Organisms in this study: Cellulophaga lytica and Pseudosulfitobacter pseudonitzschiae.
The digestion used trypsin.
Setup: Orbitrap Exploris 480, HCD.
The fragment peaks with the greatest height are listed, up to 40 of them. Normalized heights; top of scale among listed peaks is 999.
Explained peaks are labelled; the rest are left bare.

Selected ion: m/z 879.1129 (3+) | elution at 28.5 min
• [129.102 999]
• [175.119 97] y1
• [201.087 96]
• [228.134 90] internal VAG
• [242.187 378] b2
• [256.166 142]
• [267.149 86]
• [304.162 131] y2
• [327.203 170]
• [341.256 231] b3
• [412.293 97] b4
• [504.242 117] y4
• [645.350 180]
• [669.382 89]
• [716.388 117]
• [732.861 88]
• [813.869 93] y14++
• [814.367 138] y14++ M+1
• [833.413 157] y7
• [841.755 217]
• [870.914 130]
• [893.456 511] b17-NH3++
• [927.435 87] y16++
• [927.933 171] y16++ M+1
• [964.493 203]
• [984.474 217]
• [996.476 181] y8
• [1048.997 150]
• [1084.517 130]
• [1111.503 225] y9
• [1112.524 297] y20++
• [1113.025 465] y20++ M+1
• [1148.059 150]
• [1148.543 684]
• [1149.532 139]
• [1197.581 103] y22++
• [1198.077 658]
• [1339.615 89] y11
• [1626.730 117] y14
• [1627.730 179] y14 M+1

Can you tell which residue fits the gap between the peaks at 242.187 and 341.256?
Taking the difference yields 99.069, in agreement with valine (V), residue mass 99.068.

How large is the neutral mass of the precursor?
2634.317 Da, obtained as 3 × (m/z − 1.00728).

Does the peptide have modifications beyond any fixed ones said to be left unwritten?
Negative.

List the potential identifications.
LKVAGAELNISAEDIDYSNKAEER (prob. 0.99)

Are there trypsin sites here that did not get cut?
Yes; the enzyme missed 2, after K2 and K20.

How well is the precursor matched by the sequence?
Referenced to the computed m/z of 879.1118, the error is +1.2 ppm.

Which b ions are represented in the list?
b2, b3 and b4.